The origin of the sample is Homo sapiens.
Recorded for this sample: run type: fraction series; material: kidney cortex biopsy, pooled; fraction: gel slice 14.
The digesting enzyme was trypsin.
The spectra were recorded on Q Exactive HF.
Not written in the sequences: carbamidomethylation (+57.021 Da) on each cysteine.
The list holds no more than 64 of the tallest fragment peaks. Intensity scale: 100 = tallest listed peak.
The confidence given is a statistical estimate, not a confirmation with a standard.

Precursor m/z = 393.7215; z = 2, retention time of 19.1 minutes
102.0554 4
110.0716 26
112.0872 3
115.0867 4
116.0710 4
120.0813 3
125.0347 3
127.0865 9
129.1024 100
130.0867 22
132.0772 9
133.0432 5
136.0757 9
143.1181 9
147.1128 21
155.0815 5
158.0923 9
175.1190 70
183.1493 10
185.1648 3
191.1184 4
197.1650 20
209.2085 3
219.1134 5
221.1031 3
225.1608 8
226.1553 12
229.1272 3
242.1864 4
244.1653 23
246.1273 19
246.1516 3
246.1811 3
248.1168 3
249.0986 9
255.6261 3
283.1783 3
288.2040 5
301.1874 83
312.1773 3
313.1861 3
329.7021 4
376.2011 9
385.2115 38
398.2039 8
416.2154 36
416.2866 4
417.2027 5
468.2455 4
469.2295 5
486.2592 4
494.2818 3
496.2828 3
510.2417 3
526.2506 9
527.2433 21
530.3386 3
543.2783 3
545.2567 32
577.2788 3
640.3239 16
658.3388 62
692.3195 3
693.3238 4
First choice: KLEDGPK (high)
Chemical formula: C34H59N9O12 | Monoisotopic mass: 785.4283 Da | Error: +0.2 ppm | Share of listed intensity explained: 64% | Bond coverage: 6 of 6 | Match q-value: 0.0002 | Order taken from the database: none
Matched peaks: 147.1128 is y1 | 244.1653 is y2 | 301.1874 is y3 | 416.2154 is y4 | 545.2567 is y5 | 658.3388 is y6 | 242.1864 is b2 | 486.2592 is b4 | 543.2783 is b5 | 640.3239 is b6 | 129.1024 is y1-H2O | 130.0867 is y1-NH3 | 226.1553 is y2-H2O | 283.1783 is y3-H2O | 398.2039 is y4-H2O | 527.2433 is y5-H2O | 225.1608 is b2-NH3 | 468.2455 is b4-H2O | 469.2295 is b4-NH3 | 526.2506 is b5-NH3 | 385.2115 is precursor-NH3^2 | 127.0865 is int. GP-CO | 155.0815 is int. GP | 102.0554 is immonium E